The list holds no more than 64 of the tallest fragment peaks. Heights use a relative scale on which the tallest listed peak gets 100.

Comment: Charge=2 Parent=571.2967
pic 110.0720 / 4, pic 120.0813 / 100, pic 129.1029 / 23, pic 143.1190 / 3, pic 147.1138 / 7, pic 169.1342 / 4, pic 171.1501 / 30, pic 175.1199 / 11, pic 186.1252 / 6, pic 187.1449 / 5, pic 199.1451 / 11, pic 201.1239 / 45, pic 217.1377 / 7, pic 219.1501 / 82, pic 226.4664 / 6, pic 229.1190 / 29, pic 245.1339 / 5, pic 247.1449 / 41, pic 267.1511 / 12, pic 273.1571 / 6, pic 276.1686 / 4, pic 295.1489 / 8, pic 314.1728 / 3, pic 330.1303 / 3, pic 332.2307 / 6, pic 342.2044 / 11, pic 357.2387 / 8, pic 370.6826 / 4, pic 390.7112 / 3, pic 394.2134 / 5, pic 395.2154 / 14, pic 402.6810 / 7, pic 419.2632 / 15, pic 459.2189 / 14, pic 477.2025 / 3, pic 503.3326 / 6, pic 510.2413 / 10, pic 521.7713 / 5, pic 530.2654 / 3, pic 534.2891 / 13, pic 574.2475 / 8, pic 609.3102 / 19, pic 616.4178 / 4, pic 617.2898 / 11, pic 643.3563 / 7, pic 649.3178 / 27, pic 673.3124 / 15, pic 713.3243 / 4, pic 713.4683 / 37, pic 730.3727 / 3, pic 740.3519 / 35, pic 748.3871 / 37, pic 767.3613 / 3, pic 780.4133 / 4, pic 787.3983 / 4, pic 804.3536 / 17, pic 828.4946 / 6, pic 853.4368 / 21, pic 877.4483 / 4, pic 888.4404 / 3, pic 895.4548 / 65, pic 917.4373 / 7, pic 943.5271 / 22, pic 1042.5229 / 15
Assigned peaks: 147.1138 y1 +K, 332.2307 y3 +GK, 419.2632 y4 +S, 534.2891 y5 +D, 649.3178 y6 +D, 748.3871 y7 +V, 895.4548 y8 +F, 1042.5229 y9 +F, 521.7713 y9 2+, 247.1449 b2 +VF, 394.2134 b3 +F, 129.1029 y1-H2O, 730.3727 y7-H2O, 877.4483 y8-H2O, 219.1501 a2, 186.1252 internal GK, 273.1571 internal SGK, 330.1303 internal VDD, 477.2025 internal FVDD, 120.0813 Imm-F
Best match: VFFVDDSGKK
Match probability: 99%
Other candidates: -
Mods: none
Explained intensity: 48%
Bonds covered: 8 of 9
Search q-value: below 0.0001
Neutral mass: 1140.579 Da
Order not shown by the fragments: G8-K9

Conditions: Protein digestion was performed with trypsin. Peptides were fragmented with HCD.